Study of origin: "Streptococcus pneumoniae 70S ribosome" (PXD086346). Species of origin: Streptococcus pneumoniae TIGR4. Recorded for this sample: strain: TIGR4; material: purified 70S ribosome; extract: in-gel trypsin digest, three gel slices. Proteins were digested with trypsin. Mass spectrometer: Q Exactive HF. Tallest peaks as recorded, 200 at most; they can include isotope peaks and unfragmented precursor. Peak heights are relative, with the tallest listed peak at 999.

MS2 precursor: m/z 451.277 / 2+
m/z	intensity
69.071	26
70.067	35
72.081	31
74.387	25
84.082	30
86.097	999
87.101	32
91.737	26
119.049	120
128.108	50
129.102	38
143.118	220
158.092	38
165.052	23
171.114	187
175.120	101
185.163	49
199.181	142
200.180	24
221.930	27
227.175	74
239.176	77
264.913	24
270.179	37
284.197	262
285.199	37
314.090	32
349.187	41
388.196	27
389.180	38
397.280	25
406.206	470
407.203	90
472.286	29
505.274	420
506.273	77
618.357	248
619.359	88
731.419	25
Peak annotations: y1 = 175.120; y3 = 349.187; y4 = 406.206; y5 = 505.274; y6 = 618.357; b2 = 171.114; b3 = 284.197; b4 = 397.280; y1-NH3 = 158.092; y4-H2O = 388.196; y4-NH3 = 389.180; a2 = 143.118; internal-LI-CO = 199.181; internal-LI = 227.175; immonium V = 72.081; immonium L/I = 86.097; immonium L/I iso1 = 87.101; b3 iso1 = 285.199; y5 iso1 = 506.273; y6 iso1 = 619.359
ID: GLILVGSSR (prob. 50%) or GLLLVGSSR (prob. 50%)
These differ only by I and L, which have the same mass.
Measured neutral mass: 900.539 Da